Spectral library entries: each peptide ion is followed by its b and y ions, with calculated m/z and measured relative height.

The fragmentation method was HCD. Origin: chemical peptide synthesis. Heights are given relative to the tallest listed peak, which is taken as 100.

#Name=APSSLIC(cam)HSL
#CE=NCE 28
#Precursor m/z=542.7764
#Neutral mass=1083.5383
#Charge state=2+
 Product m/z    INTENSITY   annotation
      110.07            4        imm H
      132.10            9           y1
      169.10           27           b2
      219.13            9           y2
      256.13           10           b3
      343.16            6           b4
      356.19           16           y3
      371.70            3         y6++
      433.71            6         b8++
      456.25            7           b5
      458.73            2         y8++
      477.23           10         b9++
      507.26          100         y9++
      516.22           31           y4
      569.33            3           b6
      629.31           32           y5
      729.36            2           b7
      742.39           18           y6
      829.42           29           y7
      866.42            6           b8
      916.46           68           y8
     1013.51            7           y9
$$$$

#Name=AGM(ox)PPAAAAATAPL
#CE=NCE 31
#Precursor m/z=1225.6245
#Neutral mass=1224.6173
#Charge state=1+
 Product m/z    INTENSITY   annotation
      229.15           17           y2
      276.10           15           b3
      373.15           21           b4
      541.24           27           b6
      612.28           80           b7
      683.32          100           b8
      754.36           78           b9
      825.39           48          b10
      926.44           36          b11
      950.53           71          y11
      997.48           53          b12
$$$$

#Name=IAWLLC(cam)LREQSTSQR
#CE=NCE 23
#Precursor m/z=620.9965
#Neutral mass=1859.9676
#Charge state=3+
 Product m/z    INTENSITY   annotation
      185.13           22           b2
      371.21           25           b3
      484.29           12           b4
      491.26            2           y4
      496.25            9         y8++
      513.80            2         b8++
      552.79            8         y9++
      578.29            4           y5
      597.38            4           b5
      632.81           45        y10++
      689.35          100        y11++
      745.89           69        y12++
      757.41            1           b6
      835.39            2           y7
      838.93           98        y13++
      874.45           32        y14++
$$$$

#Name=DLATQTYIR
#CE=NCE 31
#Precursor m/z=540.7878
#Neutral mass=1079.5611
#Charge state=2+
 Product m/z    INTENSITY   annotation
      175.12           11           y1
      229.12           64           b2
      288.20            5           y2
      300.16           18           b3
      340.69            2         y5++
      391.21            4         y6++
      401.20            5           b4
      451.27           11           y3
      552.31           32           y4
      680.37           39           y5
      781.42           73           y6
      852.46          100           y7
$$$$

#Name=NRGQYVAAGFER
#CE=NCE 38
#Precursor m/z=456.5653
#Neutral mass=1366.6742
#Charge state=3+
 Product m/z    INTENSITY   annotation
      175.12           39           y1
      226.12            5         y3++
      228.62            4         b4++
      271.15            9           b2
      304.16            7           y2
      310.15            3         b5++
      328.17           11           b3
      451.23            9           y3
      456.23           92           b4
      508.25           61           y4
      579.29           54           y5
      619.29           99           b5
      650.33          100           y6
      718.36           16           b6
      749.39            6           y7
      789.40            7           b7
$$$$

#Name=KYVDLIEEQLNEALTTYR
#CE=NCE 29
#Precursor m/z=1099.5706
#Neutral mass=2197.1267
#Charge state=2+
 Product m/z    INTENSITY   annotation
      175.12           49           y1
      292.17           22           b2
      338.18           27           y2
      391.23           53           b3
      439.23           37           y3
      506.26           67           b4
      540.28           47           y4
      619.34           84           b5
      653.36           21           y5
      724.40           56           y6
      732.43          100           b6
      853.44           27           y7
      861.47           30           b7
      967.48           50           y8
      990.51           47           b8
     1080.57           53           y9
     1118.57           21           b9
     1208.63           49          y10
     1231.66           30          b10
     1337.67           38          y11
     1466.71           60          y12
     1474.74           13          b12
     1579.80           17          y13
$$$$

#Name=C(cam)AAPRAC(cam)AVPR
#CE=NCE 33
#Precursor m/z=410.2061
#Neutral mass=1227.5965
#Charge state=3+
 Product m/z    INTENSITY   annotation
      175.12           13           y1
      232.08           12           b2
      272.17           14           y2
      278.64            1         b5++
      303.11            7           b3
      371.24            3           y3
      415.23            5         y7++
      442.28            5           y4
      463.75           80         y8++
      499.27          100         y9++
      534.79           76        y10++
      556.27            3           b5
      602.31            4           y5
      627.30            4           b6
      673.35            9           y6
$$$$

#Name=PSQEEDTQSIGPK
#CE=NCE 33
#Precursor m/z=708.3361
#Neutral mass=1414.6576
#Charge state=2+
 Product m/z    INTENSITY   annotation
      147.11            4           y1
      185.09           34           b2
      244.17           29           y2
      301.19          100           y3
      313.15           26           b3
      414.27           21           y4
      442.19           24           b4
      501.30           35           y5
      571.24           11           b5
      616.29            8        y11++
      629.36           17           y6
      659.81            4        y12++
      686.26           12           b6
      730.41           45           y7
      787.31            2           b7
      845.44           55           y8
      915.37            4           b8
      974.48           75           y9
     1002.40            3           b9
     1103.52           86          y10
     1115.49            1          b10
     1172.51            1          b11
     1231.58           25          y11
     1318.61           65          y12
$$$$